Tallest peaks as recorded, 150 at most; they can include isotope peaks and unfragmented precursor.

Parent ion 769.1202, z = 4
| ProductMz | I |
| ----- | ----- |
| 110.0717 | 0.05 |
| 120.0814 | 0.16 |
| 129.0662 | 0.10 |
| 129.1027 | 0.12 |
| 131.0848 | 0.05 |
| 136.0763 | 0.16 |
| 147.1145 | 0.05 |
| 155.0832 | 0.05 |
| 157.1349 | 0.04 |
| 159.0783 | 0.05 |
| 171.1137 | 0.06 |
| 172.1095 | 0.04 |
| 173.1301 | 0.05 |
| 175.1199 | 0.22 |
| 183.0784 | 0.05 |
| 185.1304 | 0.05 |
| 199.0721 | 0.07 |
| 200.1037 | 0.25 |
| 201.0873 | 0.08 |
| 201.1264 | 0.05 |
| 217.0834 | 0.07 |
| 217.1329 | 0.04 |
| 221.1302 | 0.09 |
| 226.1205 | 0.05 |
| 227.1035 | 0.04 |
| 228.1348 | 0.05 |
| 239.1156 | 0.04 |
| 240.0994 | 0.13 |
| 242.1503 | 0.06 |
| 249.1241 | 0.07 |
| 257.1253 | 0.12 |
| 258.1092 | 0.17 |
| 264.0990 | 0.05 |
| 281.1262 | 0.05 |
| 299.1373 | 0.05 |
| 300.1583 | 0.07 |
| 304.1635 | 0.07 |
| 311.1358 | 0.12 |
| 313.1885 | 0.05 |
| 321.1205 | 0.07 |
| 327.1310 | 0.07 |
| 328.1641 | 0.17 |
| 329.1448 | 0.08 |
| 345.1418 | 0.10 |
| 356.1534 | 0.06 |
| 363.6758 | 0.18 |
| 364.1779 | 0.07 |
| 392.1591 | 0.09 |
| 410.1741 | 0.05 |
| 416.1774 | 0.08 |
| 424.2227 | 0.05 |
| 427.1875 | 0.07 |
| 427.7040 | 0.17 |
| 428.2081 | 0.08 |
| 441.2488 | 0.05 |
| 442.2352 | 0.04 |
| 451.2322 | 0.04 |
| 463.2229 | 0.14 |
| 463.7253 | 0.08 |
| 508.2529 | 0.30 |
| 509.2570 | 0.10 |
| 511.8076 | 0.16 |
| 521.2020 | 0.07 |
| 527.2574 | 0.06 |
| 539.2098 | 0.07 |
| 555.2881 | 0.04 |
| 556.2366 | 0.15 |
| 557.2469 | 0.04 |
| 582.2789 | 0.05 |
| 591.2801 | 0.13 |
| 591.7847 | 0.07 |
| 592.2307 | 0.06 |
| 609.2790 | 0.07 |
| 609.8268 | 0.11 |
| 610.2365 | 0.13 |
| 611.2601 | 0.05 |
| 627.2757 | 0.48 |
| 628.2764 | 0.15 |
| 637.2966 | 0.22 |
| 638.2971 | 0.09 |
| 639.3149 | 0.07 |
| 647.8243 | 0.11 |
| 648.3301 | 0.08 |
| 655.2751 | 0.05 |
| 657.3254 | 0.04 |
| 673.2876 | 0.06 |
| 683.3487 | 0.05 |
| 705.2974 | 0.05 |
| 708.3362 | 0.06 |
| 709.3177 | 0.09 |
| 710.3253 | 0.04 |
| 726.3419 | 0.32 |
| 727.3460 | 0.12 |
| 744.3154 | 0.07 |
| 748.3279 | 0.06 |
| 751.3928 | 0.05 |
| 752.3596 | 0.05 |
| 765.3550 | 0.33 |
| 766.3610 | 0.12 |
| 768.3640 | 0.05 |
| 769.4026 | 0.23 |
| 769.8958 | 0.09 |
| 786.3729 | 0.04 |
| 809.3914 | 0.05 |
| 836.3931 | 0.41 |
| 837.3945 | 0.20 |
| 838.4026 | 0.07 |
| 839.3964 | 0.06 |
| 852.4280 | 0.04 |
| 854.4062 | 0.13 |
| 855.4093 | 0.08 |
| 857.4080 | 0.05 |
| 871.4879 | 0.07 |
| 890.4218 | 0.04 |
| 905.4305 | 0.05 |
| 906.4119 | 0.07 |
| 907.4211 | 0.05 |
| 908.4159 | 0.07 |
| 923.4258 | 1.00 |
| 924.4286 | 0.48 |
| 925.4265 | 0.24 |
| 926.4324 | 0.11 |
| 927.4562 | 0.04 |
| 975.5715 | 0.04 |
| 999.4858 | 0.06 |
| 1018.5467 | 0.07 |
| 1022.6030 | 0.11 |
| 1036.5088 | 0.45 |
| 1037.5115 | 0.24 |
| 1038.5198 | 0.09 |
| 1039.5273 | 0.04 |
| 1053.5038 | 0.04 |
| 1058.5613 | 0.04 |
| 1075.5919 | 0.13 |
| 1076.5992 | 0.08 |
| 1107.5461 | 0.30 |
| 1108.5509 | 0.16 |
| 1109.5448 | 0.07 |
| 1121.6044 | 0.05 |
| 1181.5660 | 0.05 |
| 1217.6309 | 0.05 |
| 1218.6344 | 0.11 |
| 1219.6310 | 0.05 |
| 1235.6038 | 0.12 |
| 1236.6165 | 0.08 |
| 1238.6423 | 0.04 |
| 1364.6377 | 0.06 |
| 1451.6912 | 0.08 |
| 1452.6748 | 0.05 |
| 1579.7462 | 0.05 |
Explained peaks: y1 +R 175.1199; y2 +E 304.1635; y3 +F 451.2322; y3^2+ 226.1205; y4 +G 508.2529; y5 +E 637.2966; y6 +Q 765.3550; y7 +A 836.3931; y8 +S 923.4258; y9 +L 1036.5088; y10 +A 1107.5461; y11 +Q 1235.6038; y12 +E 1364.6377; y13 +S 1451.6912; y15 +GA 1579.7462; y17^2+ +AE 890.4218; b2 +[Acetyl]-QQ 299.1373; b3 +G 356.1534; b4 +A 427.1875; b5 +E 556.2366; b6 +A 627.2757; b7 +V 726.3419; b8 +Q 854.4062; b10 +AQ 1053.5038; b11 +Q 1181.5660; y6-NH3 748.3279; y8-H2O 905.4305; y8-NH3 906.4119; b2-H2O 281.1262; b4-NH3 410.1741; b5-NH3 539.2098; b7-H2O 708.3362; b7-NH3 709.3177; b9-NH3 908.4159; a3 328.1641; int(GA) 129.0662; int(LA-CO) 157.1349; int(AS) 159.0783; int(AV) 171.1137; int(QA-CO) 172.1095; int(LS-CO) 173.1301; int(AE-H2O) 183.0784; int(LA) 185.1304; int(SE-H2O) 199.0721; int(QA) 200.1037; int(AE) 201.0873; int(LS) 201.1264; int(SE) 217.0834; int(VQ) 228.1348; int(EQ-H2O) 240.0994; int(QL) 242.1503; int(QQ) 257.1253; int(EQ) 258.1092; int(EAV) 300.1583; int(EQA-H2O) 311.1358; int(QLA) 313.1885; int(SEQ-H2O) 327.1310; int(EQA) 329.1448; int(SEQ) 345.1418; int(ASEQ) 416.1774; int(AQQL) 441.2488; imm. F 120.0814; y4 iso1 509.2570; b6 iso1 628.2764; y5 iso1 638.2971; b7-NH3 iso1 710.3253; b7 iso1 727.3460; y6 iso1 766.3610; y7 iso1 837.3945; y7 iso2 838.4026; b8 iso1 855.4093; y8-NH3 iso1 907.4211; y8 iso1 924.4286; y8 iso2 925.4265; y8 iso3 926.4324; y9 iso1 1037.5115; y9 iso2 1038.5198; y9 iso3 1039.5273; y10 iso1 1108.5509; y10 iso2 1109.5448; y11 iso1 1236.6165
Best hit: [Acetyl]-QQGAEAVQAQQLAEGASEQALSAQEGFER [85%]
Calculated monoisotopic mass: 3072.4384 Da
Intensity explained: 67%
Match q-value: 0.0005
Protein match: Laminin subunit beta-3 (LAMB3, Q13751)
Location: 1052-1080
Species: Homo sapiens
Observed mass: 3072.452 Da
Residues whose order the peaks leave open: Q1-Q2, A9-Q10, A13-E14, G15-A16

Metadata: Organism: Homo sapiens. The sample: material: integrin adhesion complexes from keratinocytes; time: 72 h culture; extract: DTBP-crosslinked integrin adhesion complex isolation, in-gel trypsin digestion. Peptides were generated by digestion with trypsin. Mass spectrometer: Q Exactive HF.